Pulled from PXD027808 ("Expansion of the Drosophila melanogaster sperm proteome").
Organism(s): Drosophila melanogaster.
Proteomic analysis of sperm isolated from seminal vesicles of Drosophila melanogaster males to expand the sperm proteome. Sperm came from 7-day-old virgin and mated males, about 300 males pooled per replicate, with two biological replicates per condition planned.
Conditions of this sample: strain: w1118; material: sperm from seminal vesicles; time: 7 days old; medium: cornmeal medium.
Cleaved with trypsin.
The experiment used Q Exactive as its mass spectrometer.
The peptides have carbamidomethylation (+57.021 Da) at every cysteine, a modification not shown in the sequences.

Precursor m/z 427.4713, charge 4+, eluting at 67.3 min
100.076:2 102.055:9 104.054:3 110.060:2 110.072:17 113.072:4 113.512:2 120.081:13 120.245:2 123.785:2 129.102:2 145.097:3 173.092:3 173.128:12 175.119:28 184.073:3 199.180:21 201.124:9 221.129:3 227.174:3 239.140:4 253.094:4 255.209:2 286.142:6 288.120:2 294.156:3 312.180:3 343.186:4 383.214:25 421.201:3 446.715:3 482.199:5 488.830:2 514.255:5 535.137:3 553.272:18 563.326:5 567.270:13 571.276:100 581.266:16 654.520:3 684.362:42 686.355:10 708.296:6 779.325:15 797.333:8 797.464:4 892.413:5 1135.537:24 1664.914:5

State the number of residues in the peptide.
16 residues in total.

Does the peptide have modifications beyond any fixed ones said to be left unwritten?
Negative.

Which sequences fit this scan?
ATDHGVESILIGMAHR [almost certain, 99%]

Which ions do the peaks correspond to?
102.06 immonium E; 104.05 immonium M; 110.07 immonium H; 145.10 a2; 173.09 b2; 173.13 SI-CO internal; 175.12 y1; 199.18 IL-CO internal; 201.12 SI internal; 227.17 IL internal; 253.09 DH internal; 286.14 y5²⁺; 288.12 b3; 294.16 HGV internal; 312.18 y2; 383.21 y3; 446.72 b9-H2O²⁺; 482.20 b5; 514.26 y4; 553.27 a6; 571.28 y5; 581.27 b6; 684.36 y6; 779.33 b8-H2O; 892.41 b9-H2O

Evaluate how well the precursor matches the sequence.
Calculation gives m/z 427.4715, hence an error of -0.5 ppm.

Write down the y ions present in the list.
y1, y2, y3, y4, y5 and y6.

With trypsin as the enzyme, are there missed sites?
It has none.